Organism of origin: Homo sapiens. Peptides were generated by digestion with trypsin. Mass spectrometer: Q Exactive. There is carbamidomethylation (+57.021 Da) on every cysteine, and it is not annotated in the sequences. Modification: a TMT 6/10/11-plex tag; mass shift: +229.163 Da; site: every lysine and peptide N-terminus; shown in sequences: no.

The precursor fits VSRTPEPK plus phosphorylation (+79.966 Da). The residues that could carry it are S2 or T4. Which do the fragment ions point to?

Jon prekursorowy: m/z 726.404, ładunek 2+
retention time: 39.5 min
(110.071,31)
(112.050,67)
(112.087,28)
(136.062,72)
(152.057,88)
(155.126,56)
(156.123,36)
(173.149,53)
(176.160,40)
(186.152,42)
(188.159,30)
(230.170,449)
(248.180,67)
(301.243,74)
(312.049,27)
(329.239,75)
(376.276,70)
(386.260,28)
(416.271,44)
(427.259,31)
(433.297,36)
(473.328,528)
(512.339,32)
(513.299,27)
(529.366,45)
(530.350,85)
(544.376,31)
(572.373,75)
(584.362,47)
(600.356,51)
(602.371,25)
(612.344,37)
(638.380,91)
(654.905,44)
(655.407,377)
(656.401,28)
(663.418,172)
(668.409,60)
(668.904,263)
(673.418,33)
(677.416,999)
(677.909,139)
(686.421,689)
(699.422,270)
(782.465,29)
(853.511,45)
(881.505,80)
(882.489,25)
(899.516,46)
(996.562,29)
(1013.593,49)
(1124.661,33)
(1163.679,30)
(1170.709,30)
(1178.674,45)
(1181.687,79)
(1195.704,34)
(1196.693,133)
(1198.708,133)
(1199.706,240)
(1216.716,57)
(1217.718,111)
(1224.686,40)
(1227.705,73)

The modification must be on T4, not on S2, to fit b2 at 416.271 and b3 at 572.373. The peptide is VSRT(+79.97)PEPK; the site is T4.

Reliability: 99%
Annotation:
  112.087 imm(R-NH3)
  230.170 whole tag
  301.243 a1
  329.239 b1
  376.276 y1
  416.271 b2
  473.328 y2
  513.299 y7-H3PO4(2+)
  544.376 a3
  572.373 b3
  584.362 y3-H2O
  602.371 y3
  655.407 b4-H3PO4
  677.416 prec-H3PO4(2+)
  699.422 y4
  782.465 y5-H3PO4
  881.505 b6-H3PO4